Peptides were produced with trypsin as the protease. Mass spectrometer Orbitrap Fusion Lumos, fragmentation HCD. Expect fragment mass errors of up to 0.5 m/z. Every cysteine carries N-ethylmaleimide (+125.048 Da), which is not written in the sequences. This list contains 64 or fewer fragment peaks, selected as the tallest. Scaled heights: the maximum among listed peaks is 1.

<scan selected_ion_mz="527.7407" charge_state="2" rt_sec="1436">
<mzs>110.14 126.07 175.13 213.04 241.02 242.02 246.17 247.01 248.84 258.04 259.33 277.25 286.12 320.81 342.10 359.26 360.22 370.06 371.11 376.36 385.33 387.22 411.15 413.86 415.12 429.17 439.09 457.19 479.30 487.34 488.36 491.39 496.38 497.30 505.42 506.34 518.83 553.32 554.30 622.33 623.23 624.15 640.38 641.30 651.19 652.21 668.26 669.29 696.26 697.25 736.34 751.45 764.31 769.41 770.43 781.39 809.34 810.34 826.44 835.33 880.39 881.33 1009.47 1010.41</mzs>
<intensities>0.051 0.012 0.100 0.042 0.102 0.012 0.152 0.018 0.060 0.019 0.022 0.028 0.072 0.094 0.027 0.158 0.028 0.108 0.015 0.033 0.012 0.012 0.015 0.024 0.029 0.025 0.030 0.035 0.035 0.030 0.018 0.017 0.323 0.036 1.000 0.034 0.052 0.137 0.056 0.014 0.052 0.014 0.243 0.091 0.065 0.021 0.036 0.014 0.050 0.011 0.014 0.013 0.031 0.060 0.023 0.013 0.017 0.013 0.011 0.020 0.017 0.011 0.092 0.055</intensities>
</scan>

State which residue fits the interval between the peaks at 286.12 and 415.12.
Subtraction gives 129.00, which matches the residue mass of glutamate (E) (129.04).

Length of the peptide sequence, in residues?
Number of residues: 9.

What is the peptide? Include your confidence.
CGESGHLAR [99%]

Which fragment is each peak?
110.14  immonium H
175.13  y1
246.17  y2
248.84  y4++
277.25  y5++
286.12  b2
320.81  y6++
359.26  y3
360.22  y3 M+1
413.86  y8++
415.12  b3
479.30  y4-NH3
496.38  y4
497.30  y4 M+1
518.83  precursor-H2O++
553.32  y5
554.30  y5 M+1
640.38  y6
641.30  y6 M+1
668.26  a6
696.26  b6
697.25  b6 M+1
769.41  y7
770.43  y7 M+1
880.39  b8
881.33  b8 M+1

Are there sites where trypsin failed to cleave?
None.

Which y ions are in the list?
y1, y2, y3, y4, y5, y6, y7 and y8.

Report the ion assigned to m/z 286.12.
m/z 286.12 is identified as b2, representing the first 2 residues (CG), charge 1+.

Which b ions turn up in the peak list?
b2, b3, b6 and b8.